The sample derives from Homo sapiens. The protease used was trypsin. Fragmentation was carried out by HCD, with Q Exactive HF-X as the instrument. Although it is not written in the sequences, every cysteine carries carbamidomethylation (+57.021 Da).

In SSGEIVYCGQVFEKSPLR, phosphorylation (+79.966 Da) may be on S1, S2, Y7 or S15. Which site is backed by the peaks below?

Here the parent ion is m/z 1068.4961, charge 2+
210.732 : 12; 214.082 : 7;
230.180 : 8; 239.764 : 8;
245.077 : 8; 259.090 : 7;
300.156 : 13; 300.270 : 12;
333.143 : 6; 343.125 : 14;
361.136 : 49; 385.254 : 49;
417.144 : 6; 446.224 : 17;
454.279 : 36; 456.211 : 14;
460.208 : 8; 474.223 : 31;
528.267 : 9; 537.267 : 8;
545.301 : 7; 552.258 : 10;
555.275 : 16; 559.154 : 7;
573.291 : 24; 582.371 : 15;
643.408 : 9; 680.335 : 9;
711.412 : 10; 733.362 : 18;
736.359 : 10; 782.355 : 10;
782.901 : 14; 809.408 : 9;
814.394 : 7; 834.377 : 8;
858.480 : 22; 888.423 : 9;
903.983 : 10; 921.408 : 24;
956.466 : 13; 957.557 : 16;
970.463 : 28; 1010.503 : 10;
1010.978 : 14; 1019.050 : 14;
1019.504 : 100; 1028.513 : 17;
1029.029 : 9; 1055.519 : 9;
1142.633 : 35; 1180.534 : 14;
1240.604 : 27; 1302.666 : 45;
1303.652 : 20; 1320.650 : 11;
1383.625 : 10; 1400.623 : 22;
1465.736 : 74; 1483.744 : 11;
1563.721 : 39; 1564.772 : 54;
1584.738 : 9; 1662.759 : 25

The peptide is SSGEIVYCGQVFEKS[+79.9663]PLR; the site is S15. Localization to S15 is in line with b11 at 1180.534, y10 at 1240.604 and y11 at 1400.623; localization to Y7 is not. Looking at b4 at 361.136, b5 at 474.223 and y12 at 1563.721, the match is with S15, not with S2. Modification at S15 explains b4 at 361.136, b5 at 474.223 and y12 at 1563.721; modification at S1 does not.

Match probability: 99%
Peak labels: p-98(2+) 1019.504 | y12-98 1465.736 | y13-98 1564.772 | y3 385.254 | b4 361.136 | y11-98 1302.666 | y12 1563.721 | y4-98 454.279 | y10-98 1142.633 | b5 474.223 | y10 1240.604 | y13 1662.759 | b6 573.291 | y11 1400.623 | y7-98 858.480 | y12-98(2+) 733.362 | a5 446.224 | b6-18 555.275 | y8-98 957.557 | y5-98 582.371 | y13-98(2+) 782.901 | b4-18 343.125 | b11 1180.534 | b5-18 456.211 | y7 956.466 | int. GEI 300.156 | b7 736.359 | y12(2+) 782.355 | y11-17 1383.625 | y6-98 711.412 | y4 552.258 | y14(2+) 888.423 | b14 1584.738 | y6 809.408 | y8 1055.519 | b3-18 214.082 | a4 333.143